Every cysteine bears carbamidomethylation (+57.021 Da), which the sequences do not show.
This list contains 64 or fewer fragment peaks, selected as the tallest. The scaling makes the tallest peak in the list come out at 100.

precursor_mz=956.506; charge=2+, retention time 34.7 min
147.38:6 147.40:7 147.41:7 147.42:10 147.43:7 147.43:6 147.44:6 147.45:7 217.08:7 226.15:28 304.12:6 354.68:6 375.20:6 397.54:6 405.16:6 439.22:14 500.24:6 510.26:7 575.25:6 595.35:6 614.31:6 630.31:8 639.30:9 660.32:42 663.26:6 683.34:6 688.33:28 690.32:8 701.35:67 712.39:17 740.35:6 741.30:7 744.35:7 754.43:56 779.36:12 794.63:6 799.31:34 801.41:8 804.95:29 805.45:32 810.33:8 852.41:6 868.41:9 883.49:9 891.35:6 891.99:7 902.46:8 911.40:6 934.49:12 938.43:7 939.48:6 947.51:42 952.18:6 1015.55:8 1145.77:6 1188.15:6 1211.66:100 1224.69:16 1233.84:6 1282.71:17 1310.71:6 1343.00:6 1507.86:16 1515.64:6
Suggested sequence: STDTPKAPVITLPSEARE (very high, 99%)
Modified residues: none
Molecular formula: C82H138N22O30
Calculated mass: 1910.9949 Da
Cleavages seen: 9 of 17
Residues whose order the peaks leave open: S1-D3, P5-K6, P8-V9, P13-E15, A16-E18
Fragment ions: 375.20 y(3); 688.33 y(6); 801.41 y(7); 902.46 y(8); 1015.55 y(9); 1211.66 y(11); 1282.71 y(12); 1507.86 y(14); 754.43 y(14)++; 804.95 y(15)++; 304.12 b(3); 405.16 b(4); 630.31 b(6); 701.35 b(7); 1224.69 b(12); 683.34 b(7)-H2O; 947.51 prec-H2O++; 217.08 internal-TD; 226.15 internal-PK; 805.45 y(15)++ isotope

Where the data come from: How were the ions fragmented? By HCD. The peptides are synthetic standards.